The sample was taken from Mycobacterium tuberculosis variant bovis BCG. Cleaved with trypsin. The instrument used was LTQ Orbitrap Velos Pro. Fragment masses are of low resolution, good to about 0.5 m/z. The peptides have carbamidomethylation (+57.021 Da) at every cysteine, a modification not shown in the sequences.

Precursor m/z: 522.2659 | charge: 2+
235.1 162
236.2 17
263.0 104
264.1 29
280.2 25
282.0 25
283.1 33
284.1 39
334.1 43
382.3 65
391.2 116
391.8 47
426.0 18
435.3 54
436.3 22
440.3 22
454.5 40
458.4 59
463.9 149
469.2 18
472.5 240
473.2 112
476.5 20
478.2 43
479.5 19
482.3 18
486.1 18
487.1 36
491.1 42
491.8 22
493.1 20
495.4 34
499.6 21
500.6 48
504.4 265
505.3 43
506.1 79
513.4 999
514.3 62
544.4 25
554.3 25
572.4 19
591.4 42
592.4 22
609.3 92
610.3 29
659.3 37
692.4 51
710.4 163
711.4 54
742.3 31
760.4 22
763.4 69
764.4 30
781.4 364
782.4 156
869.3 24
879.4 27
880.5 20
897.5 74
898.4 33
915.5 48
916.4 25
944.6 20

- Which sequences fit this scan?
  VYATHSTHK
Assignment confidence: 99%

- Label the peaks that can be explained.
  a2+	235.1
b2+	263.0
y2+	284.1
b3+	334.1
y7++	391.2
b4+	435.3
b4+ 13C	436.3
y8-H2O++	463.9
y8++	473.2
parent-H2O++	513.4
b5-H2O+	554.3
b5+	572.4
y5-H2O+	591.4
y5+	609.3
y5+ 13C	610.3
b6+	659.3
y6-H2O+	692.4
y6+	710.4
y6+ 13C	711.4
b7-H2O+	742.3
b7+	760.4
y7-H2O+	763.4
y7+	781.4
y7+ 13C	782.4
b8-H2O+	879.4
b8+	897.5
b8+ 13C	898.4

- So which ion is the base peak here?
  What appears at m/z 513.4 is parent-H2O++, namely the whole peptide after loss of water.

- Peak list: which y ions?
  y2, y5, y6, y7 and y8.

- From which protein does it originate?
  Amino acid decarboxylase (CAB90_02850, A0A2I7W9U4), residues 562 to 570; number of other genes with the same peptide: 2.

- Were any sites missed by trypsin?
  Missed cleavages: none.